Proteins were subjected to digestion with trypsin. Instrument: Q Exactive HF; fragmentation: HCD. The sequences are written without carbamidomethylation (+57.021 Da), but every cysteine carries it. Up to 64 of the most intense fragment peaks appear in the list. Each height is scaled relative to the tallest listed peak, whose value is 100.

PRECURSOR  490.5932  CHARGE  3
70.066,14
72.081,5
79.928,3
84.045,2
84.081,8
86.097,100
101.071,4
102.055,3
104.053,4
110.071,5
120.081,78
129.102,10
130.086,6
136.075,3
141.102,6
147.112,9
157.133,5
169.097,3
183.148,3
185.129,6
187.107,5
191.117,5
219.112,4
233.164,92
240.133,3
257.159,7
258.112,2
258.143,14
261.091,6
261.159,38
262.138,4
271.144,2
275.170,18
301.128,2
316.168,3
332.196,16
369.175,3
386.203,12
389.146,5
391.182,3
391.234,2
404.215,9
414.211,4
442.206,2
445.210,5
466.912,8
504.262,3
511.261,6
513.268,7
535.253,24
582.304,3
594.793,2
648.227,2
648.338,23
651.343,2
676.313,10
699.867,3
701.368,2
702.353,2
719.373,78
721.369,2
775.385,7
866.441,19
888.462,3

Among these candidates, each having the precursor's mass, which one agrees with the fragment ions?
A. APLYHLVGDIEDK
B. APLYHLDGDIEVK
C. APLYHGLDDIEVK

Candidate A: APLYHLVGDIEDK.

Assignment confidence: very high
Fragment matches: 86.097 imm. L/I; 70.066 imm. P; 676.313 y6; 129.102 y1-H2O; 147.112 y1; 84.081 imm. K-NH3; 466.912 y12^3+; 513.268 y9^2+; 775.385 y7; 141.102 a2; 130.086 y1-NH3; 72.081 imm. V; 110.071 imm. H; 262.138 y2; 414.211 int LYH; 888.462 y8; 136.075 imm. Y; 699.867 y12^2+; 504.262 y4; 391.182 y3; 169.097 b2; 102.055 imm. E; 582.304 b5; 594.793 y10^2+; 651.343 y11^2+; 84.045 imm. E-H2O